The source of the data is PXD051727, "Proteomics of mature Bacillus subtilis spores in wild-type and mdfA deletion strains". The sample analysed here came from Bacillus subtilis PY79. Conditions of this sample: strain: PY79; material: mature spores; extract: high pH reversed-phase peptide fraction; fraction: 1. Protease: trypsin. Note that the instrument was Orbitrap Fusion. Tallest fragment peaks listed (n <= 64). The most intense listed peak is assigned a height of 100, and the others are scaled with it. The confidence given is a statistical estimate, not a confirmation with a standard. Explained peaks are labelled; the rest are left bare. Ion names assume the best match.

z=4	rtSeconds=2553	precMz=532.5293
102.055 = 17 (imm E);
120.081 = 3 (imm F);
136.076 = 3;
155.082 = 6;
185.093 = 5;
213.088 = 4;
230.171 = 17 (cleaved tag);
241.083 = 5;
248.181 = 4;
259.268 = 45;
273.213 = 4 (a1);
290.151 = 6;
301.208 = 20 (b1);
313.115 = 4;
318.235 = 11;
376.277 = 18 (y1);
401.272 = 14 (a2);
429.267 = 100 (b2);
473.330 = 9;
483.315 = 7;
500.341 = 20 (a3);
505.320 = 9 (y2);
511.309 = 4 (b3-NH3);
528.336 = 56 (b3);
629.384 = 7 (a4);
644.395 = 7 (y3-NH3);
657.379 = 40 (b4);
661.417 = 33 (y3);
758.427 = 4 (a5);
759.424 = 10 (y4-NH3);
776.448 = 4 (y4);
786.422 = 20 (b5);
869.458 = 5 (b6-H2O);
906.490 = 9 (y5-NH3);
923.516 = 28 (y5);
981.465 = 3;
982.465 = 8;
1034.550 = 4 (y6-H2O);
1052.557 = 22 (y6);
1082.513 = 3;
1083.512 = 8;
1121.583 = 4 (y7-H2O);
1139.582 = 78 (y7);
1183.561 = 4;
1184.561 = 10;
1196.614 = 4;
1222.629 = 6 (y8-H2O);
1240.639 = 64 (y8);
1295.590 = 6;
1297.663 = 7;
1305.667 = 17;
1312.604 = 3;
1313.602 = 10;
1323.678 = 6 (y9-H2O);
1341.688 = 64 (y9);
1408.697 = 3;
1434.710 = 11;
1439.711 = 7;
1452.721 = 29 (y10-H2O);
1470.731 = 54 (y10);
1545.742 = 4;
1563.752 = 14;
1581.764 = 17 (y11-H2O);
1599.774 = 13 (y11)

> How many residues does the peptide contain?
Its length is 14 residues.

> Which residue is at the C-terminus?
K (lysine).

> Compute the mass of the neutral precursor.
Computed: 2126.088 Da. Method: (m/z − 1.00728) × 4.

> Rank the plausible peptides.
[TMT6plex]-AQVEETTSEFDREK[TMT6plex], firm

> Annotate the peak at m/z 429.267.
It is b2 at m/z 429.267: the first 2 residues (AQ), charge 1+.